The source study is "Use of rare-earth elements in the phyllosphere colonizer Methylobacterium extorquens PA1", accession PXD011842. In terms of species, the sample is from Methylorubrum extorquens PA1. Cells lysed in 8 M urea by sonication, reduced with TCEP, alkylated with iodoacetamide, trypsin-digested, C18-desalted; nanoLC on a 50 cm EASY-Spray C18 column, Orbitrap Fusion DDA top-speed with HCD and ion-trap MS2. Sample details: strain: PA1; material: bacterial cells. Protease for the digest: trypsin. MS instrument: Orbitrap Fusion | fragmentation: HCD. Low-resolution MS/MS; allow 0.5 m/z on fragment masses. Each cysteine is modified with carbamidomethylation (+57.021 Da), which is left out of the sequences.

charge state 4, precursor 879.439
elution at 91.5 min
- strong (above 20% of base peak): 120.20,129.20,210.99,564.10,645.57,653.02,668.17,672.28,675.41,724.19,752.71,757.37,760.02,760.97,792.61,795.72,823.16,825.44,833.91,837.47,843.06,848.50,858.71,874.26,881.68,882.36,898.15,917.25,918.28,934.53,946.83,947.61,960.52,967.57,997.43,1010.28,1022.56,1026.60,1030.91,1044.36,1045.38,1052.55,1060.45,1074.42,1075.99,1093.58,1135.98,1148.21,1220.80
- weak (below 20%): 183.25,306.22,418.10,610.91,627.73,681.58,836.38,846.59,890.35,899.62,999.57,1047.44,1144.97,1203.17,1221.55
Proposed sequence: VKSYLDYGAFTPIQVAATAALNGPDDCIKEMR
How sure: 99%
Modifications: only the fixed ones | Elemental formula: C155H244N40O49S2 | Calculated mass: 3513.7272 Da | Share of listed intensity explained: 32% | Backbone bonds with an ion: 10 of 31 | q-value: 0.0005 | Protein's organism: Methylorubrum extorquens | Measured neutral mass: 3513.727 Da | Residues whose order the peaks leave open: V1-A9, F10-T11, P12-I13, A17-A19, A20-N22, G23-D26, C27-E30, M31-R32
Peaks accounted for:
m/z 306.22: y2
m/z 836.38: y6
m/z 1220.80: y10
m/z 610.91: y10^2
m/z 760.02: y13^2
m/z 881.68: y16^2
m/z 917.25: y17^2
m/z 1030.91: y19^2
m/z 1135.98: y21^2
m/z 757.37: y21^3
m/z 997.43: b9
m/z 792.61: b14^2
m/z 1148.21: b22^2
m/z 418.10: y3-NH3
m/z 120.20: imm(F)